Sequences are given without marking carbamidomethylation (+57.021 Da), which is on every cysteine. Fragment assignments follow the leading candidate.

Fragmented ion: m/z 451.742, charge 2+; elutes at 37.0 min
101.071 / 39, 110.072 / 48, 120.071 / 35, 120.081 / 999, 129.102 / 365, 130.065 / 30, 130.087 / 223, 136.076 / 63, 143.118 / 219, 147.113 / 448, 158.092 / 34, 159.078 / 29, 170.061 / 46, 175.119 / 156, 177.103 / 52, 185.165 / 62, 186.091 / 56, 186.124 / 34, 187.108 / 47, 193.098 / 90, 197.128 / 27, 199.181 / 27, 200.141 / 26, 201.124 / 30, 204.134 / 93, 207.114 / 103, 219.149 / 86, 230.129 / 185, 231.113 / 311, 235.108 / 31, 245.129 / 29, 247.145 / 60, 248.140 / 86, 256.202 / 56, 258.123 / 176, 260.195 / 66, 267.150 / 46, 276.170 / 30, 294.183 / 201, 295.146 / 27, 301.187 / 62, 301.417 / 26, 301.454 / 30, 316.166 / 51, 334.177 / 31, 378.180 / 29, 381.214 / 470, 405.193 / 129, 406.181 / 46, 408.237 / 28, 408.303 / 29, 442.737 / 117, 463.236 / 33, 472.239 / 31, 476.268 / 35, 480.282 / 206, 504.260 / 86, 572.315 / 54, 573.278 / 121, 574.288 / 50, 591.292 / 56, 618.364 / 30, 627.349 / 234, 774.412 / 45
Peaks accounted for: 147.113 = y1; 294.183 = y2; 381.214 = y3; 480.282 = y4; 627.349 = y5; 774.412 = y6; 129.102 = y1-18; 130.087 = y1-17; 276.170 = y2-18; 258.123 = b2-18; 405.193 = b3-18; 504.260 = b4-18; 591.292 = b5-18; 101.071 = a1; 248.140 = a2; 442.737 = p-18(2+); 187.108 = int. VS; 207.114 = int. SF-28; 219.149 = int. FV-28; 235.108 = int. SF; 247.145 = int. FV; 267.150 = int. FF-28; 295.146 = int. FF; 316.166 = int. FVS-18; 334.177 = int. FVS; 120.081 = imm(F)
Proposed peptide: QFFVSFK [very high]
Mods: none; Protein: Inhibin beta A chain (INHBA, P55102); Position in protein: 325-331; Protein's organism: Equus caballus; Stretches of unproven order: none

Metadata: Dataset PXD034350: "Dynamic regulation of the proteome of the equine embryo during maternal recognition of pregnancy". Origin (species): Equus caballus. The sample: material: embryo (conceptus). Enzyme used for proteolysis: trypsin. Instrument and fragmentation method: Q Exactive HF, HCD.